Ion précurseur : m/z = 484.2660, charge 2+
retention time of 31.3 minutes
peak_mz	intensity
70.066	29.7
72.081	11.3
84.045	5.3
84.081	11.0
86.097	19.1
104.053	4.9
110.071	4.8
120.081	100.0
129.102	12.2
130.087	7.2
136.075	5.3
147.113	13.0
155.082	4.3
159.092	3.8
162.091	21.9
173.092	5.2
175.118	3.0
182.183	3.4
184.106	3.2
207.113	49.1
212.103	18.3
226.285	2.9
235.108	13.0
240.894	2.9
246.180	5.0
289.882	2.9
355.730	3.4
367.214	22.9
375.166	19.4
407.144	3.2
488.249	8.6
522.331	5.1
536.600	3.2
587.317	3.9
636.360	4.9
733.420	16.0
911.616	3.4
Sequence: FSPNYIVK - 0.99
PTMs: none
Precursor mass error: -0.0 ppm
Bonds covered: 5 of 7
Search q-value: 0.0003
Source protein: Cysteine proteinase COT44-like (LOC103506723, A0A1S3CWP8)
Species: Diaphorina citri
Residues the ladder does not order: F1-S2, Y5-I6
Fragment assignments: 70.066 is imm P; 72.081 is imm V; 84.081 is imm K-NH3; 86.097 is imm L/I; 120.081 is imm F; 129.102 is y1-H2O; 130.087 is y1-NH3; 136.075 is imm Y; 147.113 is y1; 184.106 is PN-CO internal; 207.113 is a2; 212.103 is PN internal; 235.108 is b2; 246.180 is y2; 367.214 is y6++; 375.166 is PNY internal; 488.249 is PNYI internal; 522.331 is y4; 587.317 is PNYIV internal; 636.360 is y5; 733.420 is y6

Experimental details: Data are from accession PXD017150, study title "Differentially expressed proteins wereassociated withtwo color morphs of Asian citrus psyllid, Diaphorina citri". The sample was sourced from Diaphorina citri. The proteins had been digested by trypsin. The experiment used Q Exactive as its mass spectrometer.